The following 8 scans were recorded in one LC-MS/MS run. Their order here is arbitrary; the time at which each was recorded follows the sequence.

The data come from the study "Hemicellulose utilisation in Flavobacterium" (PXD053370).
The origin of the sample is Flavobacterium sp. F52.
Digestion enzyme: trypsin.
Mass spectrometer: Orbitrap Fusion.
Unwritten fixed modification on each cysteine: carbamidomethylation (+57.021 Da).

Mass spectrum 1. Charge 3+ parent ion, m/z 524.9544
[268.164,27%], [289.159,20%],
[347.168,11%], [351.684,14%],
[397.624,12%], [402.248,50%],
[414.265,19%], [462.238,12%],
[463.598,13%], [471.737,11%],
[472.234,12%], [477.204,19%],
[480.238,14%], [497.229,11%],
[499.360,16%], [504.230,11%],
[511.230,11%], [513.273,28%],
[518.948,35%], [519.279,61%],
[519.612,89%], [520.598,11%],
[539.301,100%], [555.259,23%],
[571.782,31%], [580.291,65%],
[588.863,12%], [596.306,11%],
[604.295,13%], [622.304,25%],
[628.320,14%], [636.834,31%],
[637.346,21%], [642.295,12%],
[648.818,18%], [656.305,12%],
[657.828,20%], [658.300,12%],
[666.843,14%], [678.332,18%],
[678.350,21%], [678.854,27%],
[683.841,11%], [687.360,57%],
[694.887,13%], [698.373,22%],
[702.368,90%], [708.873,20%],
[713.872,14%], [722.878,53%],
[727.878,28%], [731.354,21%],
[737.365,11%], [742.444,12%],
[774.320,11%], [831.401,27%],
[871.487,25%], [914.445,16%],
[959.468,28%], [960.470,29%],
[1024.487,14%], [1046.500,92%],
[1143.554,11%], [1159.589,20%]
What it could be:
* KATLISQEYHLNR	0.99
Matched peaks: y4 (539.301), y8 (1046.500), y5 (702.368), precursor-NH3+++ M+1 (519.612), y9++ (580.291), precursor-NH3+++ (519.279), y11++ (687.360), y12++ (722.878), y3 (402.248), precursor-H2O+++ (518.948), y9-NH3++ (571.782), y10++ (636.834), y7 M+1 (960.470), y7 (959.468), y11-NH3++ (678.854), y6 (831.401), b8 (871.487), y11-H2O++ (678.350), y2 (289.159), y9 (1159.589), b4 (414.265), y5++ (351.684), y12-H2O++ (713.872), y7++ (480.238), y10-NH3++ (628.320), b7 (742.444)
Eluted at 19.1 min

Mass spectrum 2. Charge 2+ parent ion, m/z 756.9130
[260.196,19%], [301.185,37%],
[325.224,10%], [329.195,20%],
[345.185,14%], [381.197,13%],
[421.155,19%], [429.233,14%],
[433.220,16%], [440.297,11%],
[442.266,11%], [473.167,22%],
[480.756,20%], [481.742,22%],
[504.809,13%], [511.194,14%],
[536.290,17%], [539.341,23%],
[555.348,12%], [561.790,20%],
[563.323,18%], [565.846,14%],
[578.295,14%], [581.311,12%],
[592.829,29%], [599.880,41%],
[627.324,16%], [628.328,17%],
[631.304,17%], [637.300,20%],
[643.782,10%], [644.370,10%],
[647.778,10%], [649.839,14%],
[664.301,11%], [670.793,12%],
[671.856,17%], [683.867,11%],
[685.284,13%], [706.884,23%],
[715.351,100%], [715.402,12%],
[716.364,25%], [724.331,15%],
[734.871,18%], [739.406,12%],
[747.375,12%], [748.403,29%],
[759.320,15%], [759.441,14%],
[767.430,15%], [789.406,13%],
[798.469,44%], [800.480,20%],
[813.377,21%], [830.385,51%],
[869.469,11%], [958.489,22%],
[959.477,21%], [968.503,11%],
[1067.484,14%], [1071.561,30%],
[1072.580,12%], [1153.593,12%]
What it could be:
* GLSALLKDPENDIK	0.85
* GLSAILKDPENDIK	0.15
Matched peaks for the leading candidate: y6 (715.351), y7 (830.385), b8 (798.469), y9 (1071.561), y10++ (592.829), precursor-NH3++ (748.403), y8 (958.489), y7-NH3 (813.377), y2 (260.196), y9++ (536.290), y12++ (671.856), b12++ (627.324), b6 (555.348), b13++ (683.867), b5 (442.266)
Eluted at 31.3 min

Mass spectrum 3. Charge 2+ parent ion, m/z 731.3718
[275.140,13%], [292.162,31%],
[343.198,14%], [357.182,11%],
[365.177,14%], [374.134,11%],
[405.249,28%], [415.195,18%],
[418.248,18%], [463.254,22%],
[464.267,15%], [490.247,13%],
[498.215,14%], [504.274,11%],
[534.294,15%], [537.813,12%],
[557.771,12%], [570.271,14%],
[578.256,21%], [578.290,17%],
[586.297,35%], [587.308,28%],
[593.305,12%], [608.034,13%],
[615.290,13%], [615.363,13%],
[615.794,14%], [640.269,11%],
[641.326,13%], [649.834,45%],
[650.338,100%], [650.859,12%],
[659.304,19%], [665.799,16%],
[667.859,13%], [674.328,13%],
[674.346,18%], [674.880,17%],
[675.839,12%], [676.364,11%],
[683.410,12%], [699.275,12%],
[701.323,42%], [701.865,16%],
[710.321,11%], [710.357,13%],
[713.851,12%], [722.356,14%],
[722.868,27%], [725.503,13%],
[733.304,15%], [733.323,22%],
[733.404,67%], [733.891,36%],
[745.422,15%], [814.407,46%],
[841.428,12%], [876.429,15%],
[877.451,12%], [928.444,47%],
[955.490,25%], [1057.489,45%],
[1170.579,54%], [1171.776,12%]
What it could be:
* YKIENIDTYFR	0.99
Matched peaks: y9 (1170.579), y7 (928.444), y6 (814.407), y10++ (649.834), y8 (1057.489), y5 (701.323), y4 (586.297), b2 (292.162), b3 (405.249), precursor-NH3++ (722.868), b4 (534.294), b7 (876.429), precursor-H2O++ (722.356), y10-NH3++ (641.326), b2-NH3 (275.140)
Eluted at 32.3 min

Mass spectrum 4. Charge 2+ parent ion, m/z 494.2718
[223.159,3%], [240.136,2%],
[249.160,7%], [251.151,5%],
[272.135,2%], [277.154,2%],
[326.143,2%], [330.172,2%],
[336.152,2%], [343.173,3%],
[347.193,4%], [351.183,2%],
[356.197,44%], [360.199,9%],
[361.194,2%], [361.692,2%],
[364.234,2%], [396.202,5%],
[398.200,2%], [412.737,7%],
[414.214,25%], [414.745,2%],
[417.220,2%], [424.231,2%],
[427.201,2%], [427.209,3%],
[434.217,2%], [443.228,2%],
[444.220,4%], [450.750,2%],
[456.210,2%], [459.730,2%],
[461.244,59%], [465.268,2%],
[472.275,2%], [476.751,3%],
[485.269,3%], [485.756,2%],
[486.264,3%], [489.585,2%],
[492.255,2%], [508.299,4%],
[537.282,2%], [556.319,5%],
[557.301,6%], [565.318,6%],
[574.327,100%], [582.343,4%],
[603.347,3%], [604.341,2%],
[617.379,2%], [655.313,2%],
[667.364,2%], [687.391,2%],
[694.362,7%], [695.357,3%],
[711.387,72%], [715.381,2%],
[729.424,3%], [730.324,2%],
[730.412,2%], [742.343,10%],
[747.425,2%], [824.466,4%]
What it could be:
* YIHLTANR	0.99
Matched peaks: y5 (574.327), y6 (711.387), y4 (461.244), y6++ (356.197), b3 (414.214), y3 (360.199), a2 (249.160), y7++ (412.737), y6-NH3 (694.362), y5-NH3 (557.301), int. IH (251.151), b3-H2O (396.202), y5-H2O (556.319), y6-H2O++ (347.193), y7 (824.466), y4-NH3 (444.220), precursor-H2O++ (485.269), y3-NH3 (343.173), int. IHL (364.234), y4-H2O (443.228), b2 (277.154), y2-NH3 (272.135), precursor-NH3++ (485.756)
Eluted at 15.2 min

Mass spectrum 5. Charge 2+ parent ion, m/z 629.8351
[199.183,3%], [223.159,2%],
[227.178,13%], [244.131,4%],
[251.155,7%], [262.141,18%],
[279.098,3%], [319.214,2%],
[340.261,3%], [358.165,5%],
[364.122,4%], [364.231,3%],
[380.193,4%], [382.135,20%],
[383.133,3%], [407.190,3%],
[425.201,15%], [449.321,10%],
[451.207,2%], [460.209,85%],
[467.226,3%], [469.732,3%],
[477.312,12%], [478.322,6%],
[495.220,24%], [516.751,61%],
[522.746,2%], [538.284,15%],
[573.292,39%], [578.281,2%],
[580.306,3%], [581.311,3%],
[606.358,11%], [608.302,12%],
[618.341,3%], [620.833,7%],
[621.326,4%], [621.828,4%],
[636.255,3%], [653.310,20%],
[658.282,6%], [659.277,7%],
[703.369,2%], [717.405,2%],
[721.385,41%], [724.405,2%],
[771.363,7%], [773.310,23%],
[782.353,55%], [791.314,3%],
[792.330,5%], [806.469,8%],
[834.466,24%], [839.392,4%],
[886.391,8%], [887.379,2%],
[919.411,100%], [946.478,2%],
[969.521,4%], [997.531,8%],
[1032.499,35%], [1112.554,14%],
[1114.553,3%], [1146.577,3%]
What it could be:
* LLIHEDIYDK	0.98
Matched peaks: y7 (919.411), y7++ (460.209), y8++ (516.751), y6 (782.353), b6 (721.385), y9++ (573.292), y8 (1032.499), int. IHED (495.220), b7 (834.466), int. HED (382.135), y5 (653.310), y2 (262.141), y3 (425.201), y4 (538.284), b9 (1112.554), b4 (477.312), b5 (606.358), a4 (449.321), a7 (806.469), b8 (997.531), precursor-H2O++ (620.833), int. IHE (380.193), precursor-NH3++ M+1 (621.828), int. HED-H2O (364.122), y2-H2O (244.131), precursor-NH3++ (621.326), b3 (340.261), int. YD (279.098), int. LIH (364.231), y3-H2O (407.190), y7-H2O++ (451.207), b6-H2O (703.369)
Eluted at 24.7 min

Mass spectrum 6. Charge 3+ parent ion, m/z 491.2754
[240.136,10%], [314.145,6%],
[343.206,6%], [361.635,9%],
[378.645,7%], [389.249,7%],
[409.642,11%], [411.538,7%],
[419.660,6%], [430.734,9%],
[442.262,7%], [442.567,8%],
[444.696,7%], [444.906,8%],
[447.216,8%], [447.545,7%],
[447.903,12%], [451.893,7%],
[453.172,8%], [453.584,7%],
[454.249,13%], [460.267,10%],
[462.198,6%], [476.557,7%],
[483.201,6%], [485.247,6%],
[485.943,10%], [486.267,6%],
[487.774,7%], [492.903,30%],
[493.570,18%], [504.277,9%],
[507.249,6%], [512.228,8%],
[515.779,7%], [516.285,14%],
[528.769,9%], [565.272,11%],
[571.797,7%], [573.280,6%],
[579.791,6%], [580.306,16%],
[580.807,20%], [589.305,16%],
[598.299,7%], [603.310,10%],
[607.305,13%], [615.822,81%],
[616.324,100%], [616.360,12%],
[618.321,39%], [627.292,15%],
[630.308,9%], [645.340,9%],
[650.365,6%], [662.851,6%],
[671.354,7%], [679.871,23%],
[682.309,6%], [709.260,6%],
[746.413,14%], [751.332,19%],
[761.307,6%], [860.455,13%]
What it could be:
* LKAEGINKNDLTR	0.99
Matched peaks: y11++ M+1 (616.324), y11++ (615.822), y5 (618.321), y12++ (679.871), y10++ M+1 (580.807), y10++ (580.306), y6 (746.413), y11-NH3++ (607.305), y7 (860.455), y7++ (430.734), y4 (504.277), y3 (389.249), y12+++ (453.584), y10-NH3++ (571.797), y9++ (515.779), y12-NH3++ (671.354), b4 (442.262), y4-H2O (486.267)
Eluted at 14.7 min

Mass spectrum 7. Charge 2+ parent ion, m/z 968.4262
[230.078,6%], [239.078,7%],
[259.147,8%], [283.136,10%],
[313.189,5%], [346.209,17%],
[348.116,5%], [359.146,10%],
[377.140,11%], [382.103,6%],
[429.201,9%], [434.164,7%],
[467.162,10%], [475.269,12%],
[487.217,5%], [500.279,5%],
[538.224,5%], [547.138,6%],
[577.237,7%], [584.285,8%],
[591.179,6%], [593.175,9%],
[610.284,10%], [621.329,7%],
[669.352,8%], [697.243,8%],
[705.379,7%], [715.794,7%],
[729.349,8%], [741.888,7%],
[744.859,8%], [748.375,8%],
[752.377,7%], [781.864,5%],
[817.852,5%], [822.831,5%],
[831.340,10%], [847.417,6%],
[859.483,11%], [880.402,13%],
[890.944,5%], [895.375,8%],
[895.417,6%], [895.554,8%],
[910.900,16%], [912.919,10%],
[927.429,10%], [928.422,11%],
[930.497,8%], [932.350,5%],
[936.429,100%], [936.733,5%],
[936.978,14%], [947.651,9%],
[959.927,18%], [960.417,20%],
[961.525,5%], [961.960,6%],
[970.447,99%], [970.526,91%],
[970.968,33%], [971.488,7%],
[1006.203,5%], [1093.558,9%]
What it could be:
* DNFGM(+15.99)DFYALRDEAQK	0.99
Matched peaks: precursor-CH4SO++ (936.429), precursor-NH3++ (959.927), y3 (346.209), y15++ (910.900), b3 (377.140), b14++ (831.340), y9 (1093.558), b15++ (895.375), y8 (930.497), y6-NH3 (729.349), b4 (434.164), b2 (230.078), b14-NH3++ (822.831)
Eluted at 34.0 min

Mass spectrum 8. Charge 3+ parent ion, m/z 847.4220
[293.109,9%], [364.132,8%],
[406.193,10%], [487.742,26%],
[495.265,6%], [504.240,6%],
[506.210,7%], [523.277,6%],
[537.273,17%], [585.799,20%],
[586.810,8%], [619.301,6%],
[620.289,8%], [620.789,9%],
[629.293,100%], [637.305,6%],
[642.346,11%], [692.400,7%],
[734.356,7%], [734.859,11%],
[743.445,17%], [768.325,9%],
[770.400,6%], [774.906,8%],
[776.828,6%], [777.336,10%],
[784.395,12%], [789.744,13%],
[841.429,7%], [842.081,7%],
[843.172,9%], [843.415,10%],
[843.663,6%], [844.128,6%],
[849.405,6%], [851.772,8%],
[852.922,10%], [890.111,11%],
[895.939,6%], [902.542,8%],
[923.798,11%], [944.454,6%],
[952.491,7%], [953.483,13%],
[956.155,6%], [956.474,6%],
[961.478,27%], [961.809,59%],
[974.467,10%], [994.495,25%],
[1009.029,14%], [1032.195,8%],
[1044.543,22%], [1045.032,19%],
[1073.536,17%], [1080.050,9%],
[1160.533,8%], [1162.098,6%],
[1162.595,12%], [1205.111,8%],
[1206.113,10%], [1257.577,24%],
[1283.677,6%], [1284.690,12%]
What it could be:
* MSYAALLSHVPIPSENIFEMYK	0.99
Matched peaks: y10++ (629.293), b9++ (487.742), y10 (1257.577), y18++ (1044.543), b11++ (585.799), b10++ (537.273), b10 (1073.536), y17++ (1009.029), b12++ (642.346), y12++ M+1 (734.859), b9 (974.467), y14-H2O++ (843.415), y10-NH3++ (620.789), y19++ (1080.050), y9 (1160.533), y10-H2O++ (620.289), y13-H2O++ (774.906), b3-H2O (364.132), y21++ (1205.111), y12++ (734.356), precursor-H2O+++ (841.429), b5-H2O (506.210), y16++ (952.491), b6-H2O (619.301), b6 (637.305), y15++ (895.939), b9-H2O (956.474), y7 (944.454), b12 (1283.677)
Eluted at 44.1 min